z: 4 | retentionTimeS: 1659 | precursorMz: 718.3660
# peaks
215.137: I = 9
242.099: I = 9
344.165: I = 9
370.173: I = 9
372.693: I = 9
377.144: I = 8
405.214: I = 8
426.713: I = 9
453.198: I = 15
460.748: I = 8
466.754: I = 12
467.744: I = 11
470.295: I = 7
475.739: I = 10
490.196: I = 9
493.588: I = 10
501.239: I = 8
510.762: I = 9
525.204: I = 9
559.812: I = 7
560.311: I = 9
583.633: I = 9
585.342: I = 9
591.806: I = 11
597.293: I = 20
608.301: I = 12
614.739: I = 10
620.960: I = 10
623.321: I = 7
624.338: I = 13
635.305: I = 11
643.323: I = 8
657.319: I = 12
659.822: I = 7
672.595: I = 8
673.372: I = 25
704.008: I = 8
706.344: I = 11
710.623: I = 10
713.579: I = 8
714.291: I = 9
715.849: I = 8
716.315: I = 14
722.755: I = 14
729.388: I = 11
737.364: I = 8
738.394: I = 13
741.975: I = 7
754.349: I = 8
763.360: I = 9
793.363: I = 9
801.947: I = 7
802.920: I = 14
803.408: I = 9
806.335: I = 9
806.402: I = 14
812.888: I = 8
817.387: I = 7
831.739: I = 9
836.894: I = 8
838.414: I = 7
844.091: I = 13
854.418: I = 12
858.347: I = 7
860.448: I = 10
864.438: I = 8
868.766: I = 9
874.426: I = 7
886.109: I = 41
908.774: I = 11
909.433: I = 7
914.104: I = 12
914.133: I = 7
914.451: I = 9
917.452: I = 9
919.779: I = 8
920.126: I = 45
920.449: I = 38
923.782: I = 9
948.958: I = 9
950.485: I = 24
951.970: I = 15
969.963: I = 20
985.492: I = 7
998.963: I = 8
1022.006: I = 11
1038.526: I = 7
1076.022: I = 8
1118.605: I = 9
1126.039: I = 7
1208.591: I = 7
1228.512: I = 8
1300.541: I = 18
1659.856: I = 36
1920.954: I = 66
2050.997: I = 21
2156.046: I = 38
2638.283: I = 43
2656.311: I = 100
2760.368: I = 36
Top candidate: ITQIEHEVSSSGQEVQSSAKEVTQLR (confidence 0.45)
Measured neutral mass: 2869.435 Da
Annotated peaks: 2656.311 y24; 1920.954 y18; 2638.283 y24-H2O; 886.109 y24+++; 920.449 b17++; 1659.856 y15; 673.372 y12++; 950.485 b8; 597.293 b11-H2O++; 951.970 y18-H2O++; 466.754 b8-H2O++; 729.388 y13-NH3++; 475.739 b8++; 1118.605 y10; 763.360 b14++; 510.762 b9-NH3++; 917.452 y17++; 215.137 b2; 560.311 y10++ isotope; 919.779 y25+++; 812.888 b15++; 754.349 b14-H2O++; 559.812 y10++

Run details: Species in the dataset: Saccharomyces cerevisiae and Escherichia coli str. K-12 substr. W3110. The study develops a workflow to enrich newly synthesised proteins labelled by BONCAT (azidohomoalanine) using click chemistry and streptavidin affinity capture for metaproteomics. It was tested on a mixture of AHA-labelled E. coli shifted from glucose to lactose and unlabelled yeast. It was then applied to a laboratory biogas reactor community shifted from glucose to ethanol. Proteins were subjected to digestion with trypsin. The mass spectrometer was Bruker Daltonics timsTOF series.